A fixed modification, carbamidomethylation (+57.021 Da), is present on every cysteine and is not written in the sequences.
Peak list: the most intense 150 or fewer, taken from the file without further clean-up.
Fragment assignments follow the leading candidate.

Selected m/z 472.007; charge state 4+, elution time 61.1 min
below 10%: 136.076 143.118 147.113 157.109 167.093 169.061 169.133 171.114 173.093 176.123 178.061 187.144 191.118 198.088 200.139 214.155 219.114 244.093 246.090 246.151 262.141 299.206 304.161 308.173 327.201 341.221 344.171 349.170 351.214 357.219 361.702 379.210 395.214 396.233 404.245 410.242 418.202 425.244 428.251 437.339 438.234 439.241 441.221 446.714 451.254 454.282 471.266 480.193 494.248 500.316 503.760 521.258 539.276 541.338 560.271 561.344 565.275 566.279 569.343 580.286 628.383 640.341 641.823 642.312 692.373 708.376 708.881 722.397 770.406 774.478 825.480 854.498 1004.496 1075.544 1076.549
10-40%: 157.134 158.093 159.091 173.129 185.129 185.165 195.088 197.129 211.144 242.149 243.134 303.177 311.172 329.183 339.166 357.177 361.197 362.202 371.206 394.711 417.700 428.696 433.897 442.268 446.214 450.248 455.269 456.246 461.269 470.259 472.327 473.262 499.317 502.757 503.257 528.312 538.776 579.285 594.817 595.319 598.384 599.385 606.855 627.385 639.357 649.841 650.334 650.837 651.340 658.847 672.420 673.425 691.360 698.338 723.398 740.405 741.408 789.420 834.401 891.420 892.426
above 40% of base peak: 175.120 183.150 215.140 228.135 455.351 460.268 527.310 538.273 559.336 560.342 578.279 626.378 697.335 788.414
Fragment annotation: y1 +R = 175.12, y2 +E = 304.16, y3 +H = 441.22, y6 +GAQ = 697.34, y6^2 = 349.17, y7 +H = 834.40, y7^2 = 417.70, y8 +G = 891.42, y8^2 = 446.21, y9 +L = 1004.50, y9^2 = 502.76, y10 +A = 1075.54, y10^2 = 538.27, y11^2 +L = 594.82, y12^2 +Q = 658.85, y13^2 +V = 708.38, b2 +IE = 243.13, b4 +GG = 357.18, b5 +L = 470.26, y1-18 = 157.11, y1-17 = 158.09, y9-17^2 = 494.25, y12-18^2 = 649.84, y12-17^2 = 650.33, b4-18 = 339.17, a2 = 215.14, a4 = 329.18, a5 = 442.27, int GGL = 228.14, int ALG = 242.15, int EGG = 244.09, int LGH = 308.17, int GGLV = 327.20, int LVQ = 341.22, int ALGH = 379.21, y1 iso1 = 176.12, y7^2 iso1 = 418.20, y8^2 iso1 = 446.71, b5 iso1 = 471.27, y9^2 iso1 = 503.26, y9^2 iso2 = 503.76, y10^2 iso1 = 538.78, y10^2 iso2 = 539.28, y11^2 iso1 = 595.32, y12-17^2 iso1 = 650.84, y12-17^2 iso2 = 651.34, y6 iso1 = 698.34, y13^2 iso1 = 708.88, y8 iso1 = 892.43, y10 iso1 = 1076.55
Proposed sequence: IEGGLVQLALGHGAQHER, 99%
Modified residues: none; Molecular formula: C81H133N27O25; Theoretical neutral mass: 1883.9966 Da; Intensity explained: 38%; Bonds covered: 13 of 17; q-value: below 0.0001; Protein match: Molybdate ABC transporter, ATPase subunit (Pden_2667, A1B5G0); Species: Paracoccus denitrificans; Precursor neutral mass: 1883.999 Da; Order taken from the database: I1-E2, G13-Q15
Probably co-isolated: RLWAVPIGTASDK (3+), giving y1 = 147.11, y2 = 262.14, y5 = 521.26, b4 = 527.31, y6 = 578.28, b5 = 626.38, y7 = 691.36, y8 = 788.41

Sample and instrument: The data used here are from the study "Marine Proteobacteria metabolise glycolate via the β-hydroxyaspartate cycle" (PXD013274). This sample is of Paracoccus denitrificans PD1222 origin. The sample: strain: PD1222; material: cells; time: mid-exponential phase; extract: SDS lysate, tryptic peptides (SP3). Enzymatic digestion was performed using trypsin. Note that the instrument was Q Exactive.